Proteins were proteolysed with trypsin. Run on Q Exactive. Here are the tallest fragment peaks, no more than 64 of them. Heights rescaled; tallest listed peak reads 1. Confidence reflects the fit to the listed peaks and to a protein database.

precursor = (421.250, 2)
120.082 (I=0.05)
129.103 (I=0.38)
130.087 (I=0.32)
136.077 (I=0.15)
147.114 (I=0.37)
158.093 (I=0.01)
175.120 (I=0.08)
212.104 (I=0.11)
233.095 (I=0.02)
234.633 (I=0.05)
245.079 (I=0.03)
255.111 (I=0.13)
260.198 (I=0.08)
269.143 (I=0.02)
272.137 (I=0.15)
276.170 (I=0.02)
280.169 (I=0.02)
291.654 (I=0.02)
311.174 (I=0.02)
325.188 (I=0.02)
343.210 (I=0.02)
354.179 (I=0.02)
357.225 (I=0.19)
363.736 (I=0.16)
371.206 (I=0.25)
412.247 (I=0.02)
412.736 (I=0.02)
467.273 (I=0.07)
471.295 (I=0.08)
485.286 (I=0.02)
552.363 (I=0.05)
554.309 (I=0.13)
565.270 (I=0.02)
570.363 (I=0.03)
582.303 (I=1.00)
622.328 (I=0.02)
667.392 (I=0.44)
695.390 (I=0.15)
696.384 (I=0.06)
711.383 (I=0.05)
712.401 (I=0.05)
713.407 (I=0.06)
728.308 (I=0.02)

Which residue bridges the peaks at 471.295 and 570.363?
Observed 99.068, residue mass 99.068, matched to valine (V).

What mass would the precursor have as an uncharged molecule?
840.485 Da, the result of (m/z minus 1.00728) times 2.

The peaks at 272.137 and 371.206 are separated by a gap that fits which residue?
Between the peaks lies a gap of 99.069, matching valine (V), for which the residue mass is 99.068.

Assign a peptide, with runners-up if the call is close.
{"DRVPNIK": "almost certain"}

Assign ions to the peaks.
147.114 → y1
260.198 → y2
471.295 → y4
570.363 → y5
363.736 → y6^2+
272.137 → b2
371.206 → b3
234.633 → b4^2+
582.303 → b5
291.654 → b5^2+
695.390 → b6
129.103 → y1-18
130.087 → y1-17
255.111 → b2-17
354.179 → b3-17
565.270 → b5-17
343.210 → a3
554.309 → a5
667.392 → a6
412.247 → p-18^2+
412.736 → p-17^2+
212.104 → int(PN)
311.174 → int(VPN)
325.188 → int(PNI)
467.273 → int(RVPN)